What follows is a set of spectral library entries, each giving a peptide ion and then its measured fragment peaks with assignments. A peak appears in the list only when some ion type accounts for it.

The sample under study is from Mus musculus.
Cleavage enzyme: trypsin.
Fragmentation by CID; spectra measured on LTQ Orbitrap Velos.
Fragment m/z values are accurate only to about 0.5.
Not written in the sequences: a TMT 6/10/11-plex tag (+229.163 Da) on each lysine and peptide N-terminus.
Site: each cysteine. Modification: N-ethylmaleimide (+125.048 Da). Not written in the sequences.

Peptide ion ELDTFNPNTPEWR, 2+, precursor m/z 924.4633
359.3: 18 b1
361.2: 19 y2
587.4: 100 b3 or y4
688.4: 19 y5 or b4
802.5: 16 y6
835.5: 19 b5
899.5: 39 y7
949.4: 38 b6
1013.4: 19 y8
1046.5: 22 b7
1261.6: 58 y10
Reliability: 0.99

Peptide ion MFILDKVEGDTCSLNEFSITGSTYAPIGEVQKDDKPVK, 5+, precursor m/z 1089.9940
465.6: 8 y4²⁺
717.9: 15 b8²⁺
804.1: 12 b10²⁺
907.7: 11 y19³⁺
929.6: 11 y4
1011.9: 9 b13²⁺
1059.7: 7 b14-H2O²⁺
1068.8: 34 b14²⁺
1070.8: 100 y13²⁺
1106.4: 44 y14²⁺
1190.3: 40 b16²⁺
1238.3: 24 y16²⁺
1263.8: 34 b17²⁺
1281.0: 12 y28³⁺
1281.8: 19 y17²⁺
1310.4: 54 y18²⁺
1361.0: 50 y19²⁺
1364.0: 13 b19²⁺
1460.9: 8 y21²⁺
1486.7: 8 b22²⁺
1506.7: 15 b34³⁺
Reliability: 0.99

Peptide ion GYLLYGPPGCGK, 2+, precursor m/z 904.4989
376.3: 4 y1
422.3: 8 a2
433.4: 5 y2
450.2: 19 b2
451.3: 3 b2 M+1
535.4: 10 a3
563.3: 39 b3
564.2: 9 b3 M+1
648.4: 6 a4
661.5: 5 y3
676.4: 69 b4
677.4: 14 b4 M+1
718.4: 11 y4
811.4: 11 a5
815.5: 27 y5
816.5: 6 y5 M+1
839.4: 71 b5
840.5: 29 b5 M+1
896.5: 38 b6
897.4: 6 b6 M+1
912.4: 46 y6
913.5: 9 y6 M+1
969.5: 100 y7
970.4: 21 y7 M+1
1132.5: 67 y8
1133.5: 13 y8 M+1
1245.6: 27 y9
1246.5: 6 y9 M+1
1358.7: 14 y10
1359.7: 3 y10 M+1
1375.7: 5 b10
1432.7: 6 b11
Reliability: 0.99

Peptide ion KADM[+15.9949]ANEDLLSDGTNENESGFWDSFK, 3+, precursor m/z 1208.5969
387.4: 20 b3²⁺
610.4: 36 y3
725.4: 26 y4
732.2: 39 b9²⁺
773.4: 19 b3
889.7: 100 b12²⁺
911.4: 30 y5
968.7: 18 b14²⁺
1025.6: 32 b15²⁺
1089.9: 19 b16²⁺
1115.5: 45 y7
1116.6: 24 y7 M+1
1255.5: 31 b19²⁺
1284.0: 25 b20²⁺
1331.6: 21 y9
1332.7: 29 b8-NH3
1357.3: 50 b21²⁺
1445.6: 24 y10
1450.6: 24 b22²⁺
1846.7: 36 y14
Reliability: 0.90